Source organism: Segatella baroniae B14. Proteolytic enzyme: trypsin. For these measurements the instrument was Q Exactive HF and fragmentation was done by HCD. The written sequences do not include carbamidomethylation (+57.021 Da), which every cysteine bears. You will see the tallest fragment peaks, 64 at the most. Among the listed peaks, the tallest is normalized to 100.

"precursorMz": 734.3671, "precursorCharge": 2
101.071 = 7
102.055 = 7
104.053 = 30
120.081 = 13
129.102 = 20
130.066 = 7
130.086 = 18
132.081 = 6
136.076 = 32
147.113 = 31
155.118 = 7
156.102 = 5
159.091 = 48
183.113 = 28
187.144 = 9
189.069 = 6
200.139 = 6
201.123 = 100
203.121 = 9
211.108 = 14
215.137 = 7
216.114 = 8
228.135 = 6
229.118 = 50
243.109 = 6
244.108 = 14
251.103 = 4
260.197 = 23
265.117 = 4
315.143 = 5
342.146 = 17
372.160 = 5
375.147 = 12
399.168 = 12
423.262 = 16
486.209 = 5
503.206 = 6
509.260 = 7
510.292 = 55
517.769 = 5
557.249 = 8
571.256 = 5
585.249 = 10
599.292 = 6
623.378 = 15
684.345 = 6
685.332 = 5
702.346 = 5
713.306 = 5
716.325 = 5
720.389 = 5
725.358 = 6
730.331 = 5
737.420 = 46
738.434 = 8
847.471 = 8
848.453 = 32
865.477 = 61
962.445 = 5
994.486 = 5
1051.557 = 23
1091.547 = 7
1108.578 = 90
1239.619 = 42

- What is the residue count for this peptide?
  Length: 12 residues.

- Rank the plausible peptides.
    EVMGWQNISYLK | 0.99

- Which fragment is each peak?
  101.071 [immonium Q], 102.055 [a1], 104.053 [immonium M], 129.102 [y1-H2O], 130.086 [y1-NH3], 136.076 [immonium Y], 147.113 [y1], 159.091 [immonium W], 189.069 [internal MG], 200.139 [internal NI-CO], 201.123 [a2], 211.108 [b2-H2O], 216.114 [internal GW-CO], 228.135 [internal NI], 229.118 [b2], 243.109 [internal QN], 244.108 [internal GW], 251.103 [internal SY], 260.197 [y2], 315.143 [internal WQ], 342.146 [b3-H2O], 375.147 [internal MGW], 399.168 [b4-H2O], 423.262 [y3], 486.209 [internal GWQN], 503.206 [internal MGWQ], 510.292 [y4], 517.769 [y8-NH3^2], 585.249 [b5-H2O], 623.378 [y5], 713.306 [b6-H2O], 720.389 [y6-NH3], 725.358 [precursor-H2O^2], 737.420 [y6], 847.471 [y7-H2O], 848.453 [y7-NH3], 865.477 [y7], 1051.557 [y8], 1091.547 [y9-NH3], 1108.578 [y9], 1239.619 [y10]

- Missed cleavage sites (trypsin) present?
  There are none.